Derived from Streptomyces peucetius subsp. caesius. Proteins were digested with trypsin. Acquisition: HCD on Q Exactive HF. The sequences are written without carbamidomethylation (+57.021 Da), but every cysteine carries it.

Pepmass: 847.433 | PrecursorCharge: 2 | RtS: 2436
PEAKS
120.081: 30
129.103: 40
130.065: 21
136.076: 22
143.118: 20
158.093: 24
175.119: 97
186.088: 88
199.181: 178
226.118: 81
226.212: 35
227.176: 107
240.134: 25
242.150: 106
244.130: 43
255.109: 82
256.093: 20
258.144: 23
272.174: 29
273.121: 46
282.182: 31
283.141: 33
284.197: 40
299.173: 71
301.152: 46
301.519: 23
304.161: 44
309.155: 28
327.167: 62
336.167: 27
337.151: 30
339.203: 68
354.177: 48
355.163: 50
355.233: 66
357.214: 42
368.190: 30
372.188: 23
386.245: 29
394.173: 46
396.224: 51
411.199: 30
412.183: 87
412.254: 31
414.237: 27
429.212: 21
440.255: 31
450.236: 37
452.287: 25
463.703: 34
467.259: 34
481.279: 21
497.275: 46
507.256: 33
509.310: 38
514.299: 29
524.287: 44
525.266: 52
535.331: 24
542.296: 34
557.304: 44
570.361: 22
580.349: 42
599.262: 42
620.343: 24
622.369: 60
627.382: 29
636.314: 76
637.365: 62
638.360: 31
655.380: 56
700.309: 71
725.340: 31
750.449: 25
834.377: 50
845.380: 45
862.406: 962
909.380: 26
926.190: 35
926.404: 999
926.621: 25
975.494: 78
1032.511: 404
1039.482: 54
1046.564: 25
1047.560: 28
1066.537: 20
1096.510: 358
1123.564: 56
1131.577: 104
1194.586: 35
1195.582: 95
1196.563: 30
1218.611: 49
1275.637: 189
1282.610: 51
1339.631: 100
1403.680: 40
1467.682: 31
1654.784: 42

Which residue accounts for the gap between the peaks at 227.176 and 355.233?
The residue matching the gap of 128.057 is glutamine (Q), residue mass 128.059.

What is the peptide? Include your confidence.
ILQGSVGIPETGGM[+15.9949]YR
Probability correct: 99%
Other candidates: none

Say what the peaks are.
- 136.08: Imm-Y
- 158.09: y(1)-17
- 175.12: y(1)
- 199.18: a(2)
- 226.12: int. GSV-18
- 227.18: b(2)
- 244.13: int. GSV
- 255.11: int. QGS-18
- 273.12: int. QGS
- 299.17: int. LQG
- 301.15: int. GSVG
- 355.23: b(3)
- 357.21: int. SVGI
- 372.19: int. QGSV
- 412.25: b(4)
- 463.70: y(8)^2
- 481.28: b(5)-18
- 580.35: b(6)-18
- 599.26: y(5)
- 627.38: a(7)
- 636.31: y(6)-64
- 637.37: b(7)-18
- 655.38: b(7)
- 700.31: y(6)
- 725.34: y(14)-18^2
- 750.45: b(8)-18
- 862.41: y(8)-64
- 909.38: y(8)-17
- 926.40: y(8)
- 975.49: y(9)-64
- 1032.51: y(10)-64
- 1039.48: y(9)
- 1096.51: y(10)
- 1131.58: y(11)-64
- 1195.58: y(11)
- 1218.61: y(12)-64
- 1275.64: y(13)-64
- 1282.61: y(12)
- 1339.63: y(13)
- 1467.68: y(14)

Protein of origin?
Uncharacterized protein (OGH68_19295, A0ABY6IBS1), residues 90 to 105.

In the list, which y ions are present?
y1, y5, y6, y8, y9, y10, y11, y12, y13 and y14.